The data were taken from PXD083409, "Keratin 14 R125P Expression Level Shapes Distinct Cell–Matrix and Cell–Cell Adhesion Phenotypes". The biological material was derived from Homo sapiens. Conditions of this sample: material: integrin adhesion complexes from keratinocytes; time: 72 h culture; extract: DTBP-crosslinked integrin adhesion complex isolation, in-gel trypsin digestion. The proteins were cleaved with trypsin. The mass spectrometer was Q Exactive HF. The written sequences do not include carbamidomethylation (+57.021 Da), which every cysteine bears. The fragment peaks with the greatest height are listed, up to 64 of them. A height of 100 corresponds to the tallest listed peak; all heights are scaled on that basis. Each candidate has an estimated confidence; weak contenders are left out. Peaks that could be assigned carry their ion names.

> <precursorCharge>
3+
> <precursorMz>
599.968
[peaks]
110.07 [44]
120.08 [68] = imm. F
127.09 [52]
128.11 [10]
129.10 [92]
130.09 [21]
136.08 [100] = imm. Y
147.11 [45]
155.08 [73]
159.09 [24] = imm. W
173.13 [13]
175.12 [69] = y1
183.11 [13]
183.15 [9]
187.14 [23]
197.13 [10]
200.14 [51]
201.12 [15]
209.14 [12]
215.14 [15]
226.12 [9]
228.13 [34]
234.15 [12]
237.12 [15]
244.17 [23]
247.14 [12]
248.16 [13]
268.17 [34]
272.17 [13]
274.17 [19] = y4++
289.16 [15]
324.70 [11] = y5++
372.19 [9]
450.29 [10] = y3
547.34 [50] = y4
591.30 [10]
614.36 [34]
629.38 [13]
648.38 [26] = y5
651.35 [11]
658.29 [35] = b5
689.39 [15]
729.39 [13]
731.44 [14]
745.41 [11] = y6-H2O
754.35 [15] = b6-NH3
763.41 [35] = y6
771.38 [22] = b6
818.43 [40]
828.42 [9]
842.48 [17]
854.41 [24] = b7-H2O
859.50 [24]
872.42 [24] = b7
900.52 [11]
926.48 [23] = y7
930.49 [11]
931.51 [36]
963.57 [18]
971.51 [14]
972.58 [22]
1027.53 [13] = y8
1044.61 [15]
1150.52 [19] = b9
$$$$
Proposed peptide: WGREEITYDTPFKR
Match probability: 0.99
Other contenders: none
Modified residues: none
Share of listed intensity explained: 37%
Cleavages seen: 8 of 13
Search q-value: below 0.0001
Protein: Galectin-8 (LGALS8, O00214)
Residues: 86-99
Precursor neutral mass: 1796.882 Da
Order not fixed by the main ion series: W1-E5, F12-K13